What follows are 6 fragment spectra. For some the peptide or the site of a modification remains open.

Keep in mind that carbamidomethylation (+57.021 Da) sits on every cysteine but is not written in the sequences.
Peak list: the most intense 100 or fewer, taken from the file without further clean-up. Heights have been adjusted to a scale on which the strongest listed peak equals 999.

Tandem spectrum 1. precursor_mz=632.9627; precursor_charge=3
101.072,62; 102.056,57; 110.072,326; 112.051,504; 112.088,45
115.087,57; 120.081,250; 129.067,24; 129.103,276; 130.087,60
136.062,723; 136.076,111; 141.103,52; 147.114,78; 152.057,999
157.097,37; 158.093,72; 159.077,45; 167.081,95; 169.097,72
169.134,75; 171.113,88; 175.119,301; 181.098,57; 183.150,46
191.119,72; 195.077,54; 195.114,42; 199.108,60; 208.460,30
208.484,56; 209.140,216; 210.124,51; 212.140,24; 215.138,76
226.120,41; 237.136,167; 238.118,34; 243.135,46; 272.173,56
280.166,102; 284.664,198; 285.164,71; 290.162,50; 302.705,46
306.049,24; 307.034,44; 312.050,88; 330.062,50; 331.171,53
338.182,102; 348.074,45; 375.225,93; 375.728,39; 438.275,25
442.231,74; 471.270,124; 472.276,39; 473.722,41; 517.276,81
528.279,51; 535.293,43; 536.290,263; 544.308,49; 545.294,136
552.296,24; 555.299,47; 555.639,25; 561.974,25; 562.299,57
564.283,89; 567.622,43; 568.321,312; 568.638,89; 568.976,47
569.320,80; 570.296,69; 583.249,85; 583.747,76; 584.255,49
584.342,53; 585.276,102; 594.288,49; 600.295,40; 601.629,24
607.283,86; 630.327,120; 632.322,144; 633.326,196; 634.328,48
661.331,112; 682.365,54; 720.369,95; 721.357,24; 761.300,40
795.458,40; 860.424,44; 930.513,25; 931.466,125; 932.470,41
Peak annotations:
101.072,imm(Q)
112.088,imm(R-NH3)
158.093,y(1)-NH3
175.119,y(1)
284.664,y(5)++
285.164,y(5)++ isotope
471.270,y(4)
472.276,y(4) isotope
568.321,y(5)
569.320,y(5) isotope
682.365,b(7)-H3PO4
Leading candidate: RLGQGTS[Phospho]IAS[Phospho]PTPPAQR
Match confidence: 55%
Alternatives: RLGQGT[Phospho]SIAS[Phospho]PTPPAQR (30%)
The fragments leave the site open.

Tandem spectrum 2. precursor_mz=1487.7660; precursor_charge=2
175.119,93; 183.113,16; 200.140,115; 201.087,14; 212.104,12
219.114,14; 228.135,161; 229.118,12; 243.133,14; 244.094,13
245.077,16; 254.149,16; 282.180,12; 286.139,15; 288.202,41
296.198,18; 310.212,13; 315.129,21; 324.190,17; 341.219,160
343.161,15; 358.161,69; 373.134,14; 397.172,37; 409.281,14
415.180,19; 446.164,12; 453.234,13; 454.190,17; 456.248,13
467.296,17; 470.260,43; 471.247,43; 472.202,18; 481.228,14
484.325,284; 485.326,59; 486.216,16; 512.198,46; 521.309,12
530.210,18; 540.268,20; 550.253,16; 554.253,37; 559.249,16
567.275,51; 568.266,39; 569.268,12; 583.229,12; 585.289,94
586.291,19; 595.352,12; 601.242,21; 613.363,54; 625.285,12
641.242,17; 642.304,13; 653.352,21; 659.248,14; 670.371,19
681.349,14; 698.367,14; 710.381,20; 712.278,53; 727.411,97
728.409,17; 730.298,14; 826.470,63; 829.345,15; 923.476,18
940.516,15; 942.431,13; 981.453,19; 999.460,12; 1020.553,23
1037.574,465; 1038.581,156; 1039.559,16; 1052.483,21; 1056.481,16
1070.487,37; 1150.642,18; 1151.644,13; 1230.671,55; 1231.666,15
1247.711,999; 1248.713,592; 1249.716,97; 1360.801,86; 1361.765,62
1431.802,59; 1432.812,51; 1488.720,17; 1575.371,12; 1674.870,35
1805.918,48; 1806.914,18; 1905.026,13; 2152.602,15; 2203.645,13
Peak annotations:
175.119,y(1)
200.140,a(2)
201.087,internal-EA
212.104,internal-PN
228.135,b(2)
229.118,internal-DL
243.133,internal-IE
244.094,internal-NE
245.077,internal-ED
282.180,internal-AIP
286.139,internal-DLG
288.202,y(2)
310.212,internal-PVL
315.129,internal-NEA
324.190,b(3)-NH3
341.219,b(3)
343.161,internal-VNE
358.161,internal-IED
373.134,internal-GDEA
415.180,internal-EDLG
453.234,b(4)-NH3
467.296,y(4)-NH3
470.260,b(4)
471.247,internal-LIED
484.325,y(4)
485.326,y(4) isotope
521.309,internal-PLPNV
554.253,internal-PNVNE
567.275,b(5)-H2O
568.266,b(5)-NH3
569.268,b(5)-NH3 isotope
585.289,b(5)
586.291,b(5) isotope
595.352,y(5)-H2O
613.363,y(5)
681.349,b(6)-NH3
698.367,b(6)
710.381,y(6)-NH3
727.411,y(6)
728.409,y(6) isotope
826.470,y(7)
940.516,y(8)
981.453,b(9)-H2O
999.460,b(9)
1020.553,y(9)-NH3
1037.574,y(9)
1038.581,y(9) isotope
1052.483,b(10)-H2O
1070.487,b(10)
1150.642,y(10)
1151.644,y(10) isotope
1230.671,y(11)-NH3
1231.666,y(11)-NH3 isotope
1247.711,y(11)
1248.713,y(11) isotope
1249.716,y(11) 2nd isotope
1360.801,y(12)
1905.026,y(17)
Leading candidate: NLIEDLGDEAVMNEAIPLPNVNEPVLR
Match confidence: 99%
Mods: none
Precursor error: +1.9 ppm
Share of listed intensity explained: 83%
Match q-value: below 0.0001

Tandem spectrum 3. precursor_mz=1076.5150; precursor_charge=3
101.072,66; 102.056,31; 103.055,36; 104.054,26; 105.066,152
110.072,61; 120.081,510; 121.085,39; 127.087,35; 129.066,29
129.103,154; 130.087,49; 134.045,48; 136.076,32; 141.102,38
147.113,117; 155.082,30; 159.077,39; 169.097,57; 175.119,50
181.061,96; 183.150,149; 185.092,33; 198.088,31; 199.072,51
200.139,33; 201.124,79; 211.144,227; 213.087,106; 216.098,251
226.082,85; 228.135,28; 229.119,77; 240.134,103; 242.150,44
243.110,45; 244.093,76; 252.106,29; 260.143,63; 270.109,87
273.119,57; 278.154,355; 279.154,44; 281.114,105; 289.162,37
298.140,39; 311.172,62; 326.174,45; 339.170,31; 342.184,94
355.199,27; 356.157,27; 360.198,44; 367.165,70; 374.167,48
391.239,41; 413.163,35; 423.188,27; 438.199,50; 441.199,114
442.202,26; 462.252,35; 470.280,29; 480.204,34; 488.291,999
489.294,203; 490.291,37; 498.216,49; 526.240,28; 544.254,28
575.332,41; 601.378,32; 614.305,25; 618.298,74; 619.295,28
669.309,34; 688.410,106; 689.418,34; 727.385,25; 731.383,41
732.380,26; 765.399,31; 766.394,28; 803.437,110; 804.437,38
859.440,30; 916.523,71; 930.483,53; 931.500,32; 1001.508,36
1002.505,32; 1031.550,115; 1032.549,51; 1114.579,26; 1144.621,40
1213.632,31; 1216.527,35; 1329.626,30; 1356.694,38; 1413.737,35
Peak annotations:
101.072,imm(Q)
102.056,imm(E)
104.054,imm(M)
110.072,imm(H)
129.103,y(1)-H2O
130.087,y(1)-NH3
147.113,y(1)
198.088,b(2)-H2O
199.072,b(2)-NH3
216.098,b(2)
260.143,y(2)-H2O
270.109,internal-GPD
273.119,b(3)
278.154,y(2)
326.174,internal-PDL
342.184,internal-PIM
356.157,b(4)-H2O
374.167,b(4)
391.239,y(3)
441.199,internal-PDLD
442.202,internal-PDLD isotope
470.280,y(4)-H2O
488.291,y(4)
489.294,y(4) isotope
575.332,internal-PIHNI
601.378,y(5)
669.309,internal-PDLDID
688.410,y(6)
689.418,y(6) isotope
803.437,y(7)
804.437,y(7) isotope
916.523,y(8)
1031.550,y(9)
1032.549,y(9) isotope
1144.621,y(10)
1216.527,b(11)
1329.626,b(12)
1356.694,y(12)
1413.737,y(13)
Leading candidate: SQGTST[Phospho]PIHNILQNENGPDLDIDSIPIMK
Match confidence: 80%
Alternatives: SQGTS[Phospho]TPIHNILQNENGPDLDIDSIPIMK (20%)
The fragments leave the site open.

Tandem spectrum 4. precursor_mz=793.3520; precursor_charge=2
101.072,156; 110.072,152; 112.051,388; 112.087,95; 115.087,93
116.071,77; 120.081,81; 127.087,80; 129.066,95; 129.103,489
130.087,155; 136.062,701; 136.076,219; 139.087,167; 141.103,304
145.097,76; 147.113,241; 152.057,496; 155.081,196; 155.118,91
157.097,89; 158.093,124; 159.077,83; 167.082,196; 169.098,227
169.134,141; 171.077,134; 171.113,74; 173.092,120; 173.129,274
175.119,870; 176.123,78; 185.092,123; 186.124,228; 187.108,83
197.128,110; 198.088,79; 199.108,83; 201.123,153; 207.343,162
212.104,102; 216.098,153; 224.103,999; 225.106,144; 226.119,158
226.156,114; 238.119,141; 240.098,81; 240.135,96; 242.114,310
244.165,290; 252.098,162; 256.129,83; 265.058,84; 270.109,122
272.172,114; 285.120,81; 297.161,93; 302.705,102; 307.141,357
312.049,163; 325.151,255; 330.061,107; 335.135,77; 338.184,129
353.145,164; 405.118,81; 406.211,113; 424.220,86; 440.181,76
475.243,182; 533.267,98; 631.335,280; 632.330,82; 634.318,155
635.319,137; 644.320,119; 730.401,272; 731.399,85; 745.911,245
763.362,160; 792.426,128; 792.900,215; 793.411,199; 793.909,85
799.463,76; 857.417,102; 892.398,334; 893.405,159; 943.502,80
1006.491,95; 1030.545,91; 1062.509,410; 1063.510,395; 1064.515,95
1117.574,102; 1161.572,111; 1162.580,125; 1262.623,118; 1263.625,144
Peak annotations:
110.072,imm(H)
112.087,imm(R-NH3)
136.076,imm(Y)
158.093,y(1)-NH3
173.092,a(2)
175.119,y(1)
176.123,y(1) isotope
270.109,b(3)-H3PO4
338.184,y(2)
475.243,y(3)
631.335,y(5)
644.320,y(12)-H3PO4++
730.401,y(6)
731.399,y(6) isotope
857.417,b(9)-H3PO4
943.502,y(8)
1030.545,y(9)
1117.574,y(10)
Leading candidate: [Acetyl]-ASS[Phospho]TSSNVVGVHYR
Match confidence: 50%
Alternatives: [Acetyl]-ASST[Phospho]SSNVVGVHYR (30%); [Acetyl]-AS[Phospho]STSSNVVGVHYR (15%)
The fragments leave the site open.

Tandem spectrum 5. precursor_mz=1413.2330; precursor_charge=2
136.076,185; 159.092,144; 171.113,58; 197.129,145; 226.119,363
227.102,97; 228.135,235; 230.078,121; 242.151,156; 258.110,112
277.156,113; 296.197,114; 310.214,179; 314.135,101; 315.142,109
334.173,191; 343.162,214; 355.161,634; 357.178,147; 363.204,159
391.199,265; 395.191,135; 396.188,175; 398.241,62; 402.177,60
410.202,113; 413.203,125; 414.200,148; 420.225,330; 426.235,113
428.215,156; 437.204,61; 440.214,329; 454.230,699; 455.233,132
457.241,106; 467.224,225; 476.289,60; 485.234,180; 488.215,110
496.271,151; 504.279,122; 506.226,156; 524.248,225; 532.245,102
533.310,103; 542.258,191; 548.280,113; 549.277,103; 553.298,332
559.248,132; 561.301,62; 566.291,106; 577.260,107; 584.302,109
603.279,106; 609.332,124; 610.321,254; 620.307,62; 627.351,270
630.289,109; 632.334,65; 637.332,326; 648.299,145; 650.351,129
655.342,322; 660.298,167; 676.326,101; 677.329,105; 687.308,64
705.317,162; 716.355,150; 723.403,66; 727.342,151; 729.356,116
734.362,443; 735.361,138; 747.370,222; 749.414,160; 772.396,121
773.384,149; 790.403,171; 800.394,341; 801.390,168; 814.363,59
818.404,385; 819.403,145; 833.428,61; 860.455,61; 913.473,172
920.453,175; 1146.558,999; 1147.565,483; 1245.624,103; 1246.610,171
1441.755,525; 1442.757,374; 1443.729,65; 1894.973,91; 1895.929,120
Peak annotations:
136.076,imm(Y)
159.092,imm(W)
171.113,b(2)
228.135,internal-GGL
230.078,internal-DGG
242.151,b(3)
258.110,internal-AAD
296.197,internal-VPV
314.135,internal-PES
343.162,internal-DGGL
355.161,internal-PQE
357.178,internal-QEV
391.199,internal-GGLY
402.177,internal-WQS
410.202,b(5)-H2O
413.203,internal-VPES
420.225,y(3)
428.215,b(5)
454.230,internal-PQEV
455.233,internal-PQEV isotope
457.241,a(6)
467.224,b(6)-H2O
485.234,b(6)
524.248,b(7)-H2O
542.258,b(7)
548.280,y(4)
627.351,a(8)
637.332,b(8)-H2O
650.351,internal-PQEVPV
655.342,b(8)
716.355,y(5)-H2O
727.342,internal-PESVWQ
734.362,y(5)
735.361,y(5) isotope
800.394,b(9)-H2O
801.390,b(9)-H2O isotope
818.404,b(9)
819.403,b(9) isotope
833.428,y(6)
913.473,b(10)-H2O
920.453,y(7)
1146.558,y(9)
1147.565,y(9) isotope
1245.624,y(10)
1441.755,y(12)
1442.757,y(12) isotope
1894.973,y(16)
Leading candidate: GLAADGGLYIPQEVPVVPESVWQSWK
Match confidence: 99%
Mods: none
Precursor error: +2.8 ppm
Share of listed intensity explained: 61%
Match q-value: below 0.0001

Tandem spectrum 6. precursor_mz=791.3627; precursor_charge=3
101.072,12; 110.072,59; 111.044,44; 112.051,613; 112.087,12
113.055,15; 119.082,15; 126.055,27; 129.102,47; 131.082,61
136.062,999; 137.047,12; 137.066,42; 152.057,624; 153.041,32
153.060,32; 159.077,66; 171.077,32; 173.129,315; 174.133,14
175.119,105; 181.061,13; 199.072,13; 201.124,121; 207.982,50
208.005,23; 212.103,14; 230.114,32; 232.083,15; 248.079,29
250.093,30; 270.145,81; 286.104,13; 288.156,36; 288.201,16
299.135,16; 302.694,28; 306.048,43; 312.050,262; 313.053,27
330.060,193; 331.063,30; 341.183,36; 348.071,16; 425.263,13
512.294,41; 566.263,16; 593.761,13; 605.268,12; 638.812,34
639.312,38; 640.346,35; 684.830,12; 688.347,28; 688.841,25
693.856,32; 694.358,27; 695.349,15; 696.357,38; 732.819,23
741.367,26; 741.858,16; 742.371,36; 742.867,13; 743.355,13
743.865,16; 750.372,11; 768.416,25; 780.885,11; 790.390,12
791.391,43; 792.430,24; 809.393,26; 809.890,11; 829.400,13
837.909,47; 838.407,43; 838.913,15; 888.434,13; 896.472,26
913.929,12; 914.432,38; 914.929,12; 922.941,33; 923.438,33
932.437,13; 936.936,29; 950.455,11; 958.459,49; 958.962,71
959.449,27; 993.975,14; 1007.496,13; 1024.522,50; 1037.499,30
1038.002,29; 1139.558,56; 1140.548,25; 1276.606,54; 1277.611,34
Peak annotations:
101.072,imm(Q)
110.072,imm(H)
112.087,imm(R-NH3)
173.129,a(2)
174.133,a(2) isotope
175.119,y(1)
201.124,b(2)
212.103,internal-SAA-H2O
230.114,internal-SAA
270.145,b(3)-H2O
288.156,b(3)
288.201,y(2)
341.183,b(4)-H2O
425.263,y(3)
512.294,y(4)
638.812,y(10)++
639.312,y(10)++ isotope
640.346,y(5)
688.347,y(11)++
743.865,y(12)-NH3++
768.416,y(6)
780.885,y(13)++
809.393,y(14)++
809.890,y(14)++ isotope
829.400,y(15)-NH3++
837.909,y(15)++
838.407,y(15)++ isotope
838.913,y(15)++ 2nd isotope
888.434,y(16)++
896.472,y(7)
922.941,y(17)-H3PO4++
923.438,y(17)-H3PO4++ isotope
958.459,y(18)-H3PO4++
958.962,y(18)-H3PO4++ isotope
993.975,y(19)-H3PO4++
1007.496,y(8)-NH3
1024.522,y(8)
1037.499,y(20)-H3PO4++
1038.002,y(20)-H3PO4++ isotope
1139.558,y(9)
1276.606,y(10)
1277.611,y(10) isotope
Leading candidate: SLSAAS[Phospho]TGGGQVHDQQQQSHIR
Match confidence: 95%
Mods: phosphorylation on S6
Precursor error: -0.1 ppm
Share of listed intensity explained: 30%
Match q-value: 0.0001

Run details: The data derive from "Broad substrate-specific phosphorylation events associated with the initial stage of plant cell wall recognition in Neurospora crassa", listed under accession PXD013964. The analysed material came from Neurospora crassa. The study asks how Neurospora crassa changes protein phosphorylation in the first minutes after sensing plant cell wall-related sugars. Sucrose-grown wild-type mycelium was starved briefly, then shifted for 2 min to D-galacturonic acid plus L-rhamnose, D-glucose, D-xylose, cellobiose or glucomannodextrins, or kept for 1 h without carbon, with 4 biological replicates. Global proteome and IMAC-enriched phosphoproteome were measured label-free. The protease here was trypsin. The data come from Q Exactive.